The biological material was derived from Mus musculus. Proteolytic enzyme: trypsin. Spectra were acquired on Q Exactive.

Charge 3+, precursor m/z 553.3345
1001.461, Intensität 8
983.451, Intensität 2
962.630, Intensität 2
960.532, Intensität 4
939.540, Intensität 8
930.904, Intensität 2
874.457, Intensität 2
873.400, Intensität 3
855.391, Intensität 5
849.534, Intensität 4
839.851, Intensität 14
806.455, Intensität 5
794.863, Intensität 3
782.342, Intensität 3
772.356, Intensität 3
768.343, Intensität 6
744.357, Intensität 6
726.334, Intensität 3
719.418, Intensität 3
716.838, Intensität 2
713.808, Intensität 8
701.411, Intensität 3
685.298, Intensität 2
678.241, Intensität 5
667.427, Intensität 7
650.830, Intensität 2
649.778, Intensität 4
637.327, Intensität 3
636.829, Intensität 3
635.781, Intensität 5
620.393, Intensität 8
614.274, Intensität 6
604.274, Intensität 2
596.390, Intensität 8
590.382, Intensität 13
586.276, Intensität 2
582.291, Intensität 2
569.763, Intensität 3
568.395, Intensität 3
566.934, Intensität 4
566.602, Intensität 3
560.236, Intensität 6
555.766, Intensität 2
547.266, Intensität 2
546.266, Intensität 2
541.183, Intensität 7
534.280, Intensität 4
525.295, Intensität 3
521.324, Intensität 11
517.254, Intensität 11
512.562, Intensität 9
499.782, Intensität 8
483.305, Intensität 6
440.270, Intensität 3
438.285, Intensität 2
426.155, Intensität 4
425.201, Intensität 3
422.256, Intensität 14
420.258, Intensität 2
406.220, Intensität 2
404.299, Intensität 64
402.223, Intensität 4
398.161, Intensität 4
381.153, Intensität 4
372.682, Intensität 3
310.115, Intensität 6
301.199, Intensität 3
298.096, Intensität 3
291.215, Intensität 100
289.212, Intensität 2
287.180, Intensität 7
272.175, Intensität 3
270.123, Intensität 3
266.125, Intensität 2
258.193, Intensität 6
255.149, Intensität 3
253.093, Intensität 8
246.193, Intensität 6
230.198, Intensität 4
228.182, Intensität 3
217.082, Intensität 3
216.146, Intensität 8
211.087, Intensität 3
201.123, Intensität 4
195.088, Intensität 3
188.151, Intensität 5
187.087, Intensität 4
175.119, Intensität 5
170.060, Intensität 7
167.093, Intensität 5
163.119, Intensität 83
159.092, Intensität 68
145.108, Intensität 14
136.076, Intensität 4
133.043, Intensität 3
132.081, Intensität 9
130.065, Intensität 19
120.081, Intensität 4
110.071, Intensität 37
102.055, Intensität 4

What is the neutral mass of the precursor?
The neutral mass is 1656.982 Da, from (m/z − 1.00728) × 3.

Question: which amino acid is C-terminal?
K = lysine.

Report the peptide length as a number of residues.
A total of 14 residues.

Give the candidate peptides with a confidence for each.
(+144.10)-LGPALATGNVVVMK(+144.10)
Estimated confidence: confident

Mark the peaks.
ion	m/z
y1+	291.215
y2+	422.256
y3+	521.324
y4+	620.393
b1+	258.193
b4+	483.305
b5+	596.390
b6+	667.427
b9+	939.540
a1+	230.198
a5+	568.395
whole tag	145.108

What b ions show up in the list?
b1, b4, b5, b6 and b9.

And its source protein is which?
Aldehyde dehydrogenase, mitochondrial (Aldh2, P47738), residues 198 to 211.